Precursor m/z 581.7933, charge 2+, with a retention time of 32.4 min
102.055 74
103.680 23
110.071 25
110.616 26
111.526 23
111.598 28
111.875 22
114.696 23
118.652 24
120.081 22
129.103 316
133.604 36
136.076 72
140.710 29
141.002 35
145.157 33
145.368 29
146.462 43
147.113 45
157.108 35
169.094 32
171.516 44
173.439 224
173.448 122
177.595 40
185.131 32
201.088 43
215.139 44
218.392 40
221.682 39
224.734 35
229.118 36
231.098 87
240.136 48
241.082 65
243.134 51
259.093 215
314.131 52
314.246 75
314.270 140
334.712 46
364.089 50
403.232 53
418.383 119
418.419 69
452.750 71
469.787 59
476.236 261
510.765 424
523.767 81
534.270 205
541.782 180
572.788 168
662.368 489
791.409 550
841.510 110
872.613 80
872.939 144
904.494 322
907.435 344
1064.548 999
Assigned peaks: y3+ +REV 403.232 | y4+ +M 534.270 | y5+ +K 662.368 | y6+ +E 791.409 | y7+ +L 904.494 | y7++ 452.750 | b2+ +EE 259.093 | y2-H2O+ 229.118 | b2-H2O+ 241.082 | a1+ 102.055 | a2+ 231.098 | precursor-H2O++ 572.788
Peptide candidates:
- EELEKMREV (confidence 0.99)
Elemental formula: C48H83N13O18S
Cleavages seen: 5 of 8
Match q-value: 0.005

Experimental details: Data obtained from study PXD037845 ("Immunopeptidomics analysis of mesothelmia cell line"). The sample derives from Homo sapiens. Cryomilled cells lysed in IGEPAL buffer; HLA-I complexes captured with W6/32 antibody, eluted with 10% acetic acid, RP-HPLC fractionated into 48 fractions concatenated to 10; nanoLC C18 Orbitrap Fusion DDA, HCD, no enzyme. No protease was added before measurement. Instrument for these spectra: Orbitrap Fusion.